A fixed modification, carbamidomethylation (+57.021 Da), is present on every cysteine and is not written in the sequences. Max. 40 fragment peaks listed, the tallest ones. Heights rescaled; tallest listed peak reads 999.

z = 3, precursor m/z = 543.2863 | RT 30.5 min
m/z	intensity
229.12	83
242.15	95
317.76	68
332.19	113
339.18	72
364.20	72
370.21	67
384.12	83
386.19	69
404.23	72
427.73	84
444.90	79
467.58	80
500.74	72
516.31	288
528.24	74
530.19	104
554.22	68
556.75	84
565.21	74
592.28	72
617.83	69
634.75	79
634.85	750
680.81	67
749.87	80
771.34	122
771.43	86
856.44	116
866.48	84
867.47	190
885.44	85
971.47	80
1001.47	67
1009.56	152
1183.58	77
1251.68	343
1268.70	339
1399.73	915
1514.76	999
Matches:
#1 IDMPEREQLLAANK (strong, 85%)
Molecular formula: C69H118N20O23S
Monoisotopic mass: 1626.8399 Da
Error: -1.8 ppm
Matched intensity: 61%
Bonds covered: 5 of 13
Precursor neutral mass: 1626.837 Da
Identified fragments:
  229.12 b2
  242.15 internal QL
  332.19 y3
  370.21 internal LAAN
  516.31 y5
  634.85 y11^2+
  1251.68 y11-NH3
  1268.70 y11
  1399.73 y12
  1514.76 y13

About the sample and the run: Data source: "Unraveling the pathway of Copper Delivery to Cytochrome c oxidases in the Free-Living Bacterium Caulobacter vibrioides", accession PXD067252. The sample was obtained from Caulobacter vibrioides NA1000. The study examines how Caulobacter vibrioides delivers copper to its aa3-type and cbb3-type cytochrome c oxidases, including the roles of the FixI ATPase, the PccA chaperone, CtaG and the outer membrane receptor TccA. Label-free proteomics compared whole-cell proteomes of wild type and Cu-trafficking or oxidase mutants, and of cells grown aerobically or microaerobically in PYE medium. The sample: strain: NA1000; material: whole cells. The proteins had been digested by trypsin. Source instrument: timsTOF Pro.